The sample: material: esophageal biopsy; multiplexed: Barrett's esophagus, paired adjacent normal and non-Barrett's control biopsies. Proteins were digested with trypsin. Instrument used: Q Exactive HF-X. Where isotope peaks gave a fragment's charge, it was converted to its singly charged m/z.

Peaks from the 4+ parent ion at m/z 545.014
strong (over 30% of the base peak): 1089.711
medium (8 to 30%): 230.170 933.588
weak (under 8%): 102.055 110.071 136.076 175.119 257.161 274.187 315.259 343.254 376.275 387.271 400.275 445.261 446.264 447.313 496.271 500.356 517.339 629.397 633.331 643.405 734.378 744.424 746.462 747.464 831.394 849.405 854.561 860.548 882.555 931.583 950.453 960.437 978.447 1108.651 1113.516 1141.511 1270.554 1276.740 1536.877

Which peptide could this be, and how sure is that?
{"(+229.16)-EHHTDEYEYDELIVR": "99%"}

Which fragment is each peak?
ion	m/z
y1	175.12
y2	274.19
y3	387.27
y4	500.36
y5	629.40
y6	744.42
b2	496.27
b3	633.33
b4	734.38
b5	849.41
b6	978.45
b7	1141.51
b8	1270.55
y2-NH3	257.16
b5-H2O	831.39
b6-H2O	960.44
a6	950.45
a7	1113.52
immonium E	102.06
immonium H	110.07
immonium Y	136.08
whole tag	230.17

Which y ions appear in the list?
y1, y2, y3, y4, y5 and y6.

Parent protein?
Protein-glutamine gamma-glutamyltransferase K (TGM1, P22735), residues 128 to 142.